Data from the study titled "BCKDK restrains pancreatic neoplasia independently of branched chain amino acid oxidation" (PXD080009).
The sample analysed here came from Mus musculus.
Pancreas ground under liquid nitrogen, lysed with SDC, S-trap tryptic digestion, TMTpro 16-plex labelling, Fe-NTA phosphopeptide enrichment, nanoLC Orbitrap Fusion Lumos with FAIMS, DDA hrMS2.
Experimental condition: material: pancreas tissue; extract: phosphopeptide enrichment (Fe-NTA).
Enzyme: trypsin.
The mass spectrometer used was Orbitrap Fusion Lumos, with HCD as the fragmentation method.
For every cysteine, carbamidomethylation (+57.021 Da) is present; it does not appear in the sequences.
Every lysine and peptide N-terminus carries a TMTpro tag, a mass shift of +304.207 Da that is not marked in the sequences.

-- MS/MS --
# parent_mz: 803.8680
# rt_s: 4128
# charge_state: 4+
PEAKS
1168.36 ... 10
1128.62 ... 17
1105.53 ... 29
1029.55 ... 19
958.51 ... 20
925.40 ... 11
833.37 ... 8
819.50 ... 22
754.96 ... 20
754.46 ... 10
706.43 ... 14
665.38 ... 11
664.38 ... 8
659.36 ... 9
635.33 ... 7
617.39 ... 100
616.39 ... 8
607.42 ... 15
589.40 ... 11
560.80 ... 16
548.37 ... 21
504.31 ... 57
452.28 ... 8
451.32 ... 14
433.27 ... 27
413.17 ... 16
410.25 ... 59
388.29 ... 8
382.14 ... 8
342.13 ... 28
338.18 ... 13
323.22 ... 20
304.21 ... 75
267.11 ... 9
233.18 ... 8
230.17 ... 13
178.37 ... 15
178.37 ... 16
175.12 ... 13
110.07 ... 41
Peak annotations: 617.39: b3 | 304.21: y2^2+ | 410.25: y4^2+ | 504.31: b2 | 110.07: imm H | 342.13: internal-PED | 433.27: b1 | 819.50: y4 | 958.51: b6 | 1029.55: b7 | 1128.62: b8 | 413.17: internal-PEDA | 560.80: y7^2+ | 607.42: y2 | 175.12: y1 | 589.40: a3 | 925.40: y14-H3PO4^2+ | 267.11: internal-HE | 382.14: internal-HED
Suggested sequence: QAIPEDAVHEDS(+79.97)GDEDGEDPDKR
ID confidence: 99%
Competing matches: none close
Formula: C117[13C]14H205N32[15N]4O55P | Monoisotopic mass: 3211.4440 Da | Precursor mass error: -0.3 ppm | Intensity explained: 68% | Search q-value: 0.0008 | Source protein: Histone deacetylase 2 (Hdac2, P70288) | Species: Mus musculus | Observed mass: 3211.443 Da | Order not shown by the fragments: P4-D6, H9-D16, G17-D19, P20-D21